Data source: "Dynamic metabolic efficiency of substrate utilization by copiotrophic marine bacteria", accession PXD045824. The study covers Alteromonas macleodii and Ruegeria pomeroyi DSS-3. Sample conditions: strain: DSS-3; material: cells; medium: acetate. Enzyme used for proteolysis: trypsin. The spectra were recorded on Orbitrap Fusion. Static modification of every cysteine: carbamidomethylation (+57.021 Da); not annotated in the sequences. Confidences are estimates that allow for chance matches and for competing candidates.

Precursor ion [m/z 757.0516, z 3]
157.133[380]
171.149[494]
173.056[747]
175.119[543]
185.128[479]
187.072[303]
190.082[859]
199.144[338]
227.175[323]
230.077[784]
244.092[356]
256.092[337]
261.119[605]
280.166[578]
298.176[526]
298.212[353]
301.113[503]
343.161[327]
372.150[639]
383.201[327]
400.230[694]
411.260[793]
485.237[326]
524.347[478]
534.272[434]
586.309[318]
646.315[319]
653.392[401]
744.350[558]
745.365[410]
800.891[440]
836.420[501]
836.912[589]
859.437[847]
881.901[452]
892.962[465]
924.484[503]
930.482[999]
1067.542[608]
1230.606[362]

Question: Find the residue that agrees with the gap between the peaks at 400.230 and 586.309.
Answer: The gap is 186.079, which matches tryptophan (W), residue mass 186.079.

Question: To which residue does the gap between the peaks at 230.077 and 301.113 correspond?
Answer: The difference is 71.036, which corresponds to alanine (A), residue mass 71.037.

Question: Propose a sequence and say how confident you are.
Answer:
- GGDAALLALGEAYHAATTWPQR (near certain, 99%)

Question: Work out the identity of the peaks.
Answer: 930.48 [y(8)], 859.44 [y(7)], 230.08 [b(3)], 173.06 [internal GD], 400.23 [y(3)], 372.15 [b(5)], 1067.54 [y(9)], 744.35 [y(13)++], 175.12 [y(1)], 301.11 [b(4)], 836.42 [y(15)++], 185.13 [internal AL], 892.96 [y(16)++], 800.89 [y(14)++], 534.27 [y(9)++], 157.13 [internal AL-CO], 1230.61 [y(10)], 244.09 [internal GDA], 298.21 [internal ALL], 383.20 [y(3)-NH3], 485.24 [b(6)], 227.18 [internal LL], 586.31 [y(4)], 187.07 [internal DA]